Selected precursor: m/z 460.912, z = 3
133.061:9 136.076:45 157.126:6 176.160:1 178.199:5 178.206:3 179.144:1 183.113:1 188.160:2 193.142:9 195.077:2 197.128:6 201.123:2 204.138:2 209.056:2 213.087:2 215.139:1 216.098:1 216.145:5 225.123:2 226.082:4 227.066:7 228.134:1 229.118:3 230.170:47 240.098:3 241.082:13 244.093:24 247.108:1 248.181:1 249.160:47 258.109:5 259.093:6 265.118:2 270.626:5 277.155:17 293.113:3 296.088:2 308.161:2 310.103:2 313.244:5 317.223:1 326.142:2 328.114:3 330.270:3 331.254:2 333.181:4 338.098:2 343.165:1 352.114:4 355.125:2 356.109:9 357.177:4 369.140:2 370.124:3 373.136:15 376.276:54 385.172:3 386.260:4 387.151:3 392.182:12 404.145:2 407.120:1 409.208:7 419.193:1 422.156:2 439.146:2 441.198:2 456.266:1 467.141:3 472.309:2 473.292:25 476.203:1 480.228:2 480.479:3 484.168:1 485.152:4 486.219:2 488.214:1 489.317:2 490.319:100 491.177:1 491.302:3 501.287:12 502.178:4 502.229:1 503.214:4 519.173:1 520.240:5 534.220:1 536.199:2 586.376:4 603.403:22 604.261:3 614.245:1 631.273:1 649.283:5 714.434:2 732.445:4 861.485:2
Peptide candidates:
  YIDQEELNK(+229.16) | near certain
Mods: a TMT 6/10/11-plex tag on K9
Intensity explained: 71%
Bonds covered: 7 of 8
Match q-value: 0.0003
Order taken from the database: Y1-I2
Peak labels: 136.076 imm. Y | 201.123 int ID-CO | 216.098 int DQ-CO | 228.134 int LN | 229.118 int ID | 230.170 cleaved tag | 240.098 int QE-H2O | 241.082 int EE-H2O | 244.093 int DQ | 249.160 a2 | 258.109 int QE | 259.093 int EE | 277.155 b2 | 355.125 int DQE-H2O | 357.177 int IDQ | 369.140 int QEE-H2O | 373.136 int DQE | 376.276 y1 | 387.151 int QEE | 392.182 b3 | 472.309 y2-H2O | 473.292 y2-NH3 | 486.219 int IDQE | 490.319 y2 | 502.178 int DQEE | 502.229 b4-H2O | 503.214 b4-NH3 | 520.240 b4 | 586.376 y3-NH3 | 603.403 y3 | 631.273 b5-H2O | 649.283 b5 | 714.434 y4-H2O | 732.445 y4 | 861.485 y5

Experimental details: The sample was sourced from Mus musculus. Experimental condition: run type: fraction series; material: liver; genotype: Hlcs floxed; time: 24 h fasted; tmt mix: eGFP-injected control and iCre-injected Hlcs liver knockout; fraction: 6. Peptides were generated by digestion with trypsin. Fragment spectra were generated by HCD and measured on Orbitrap Fusion Lumos.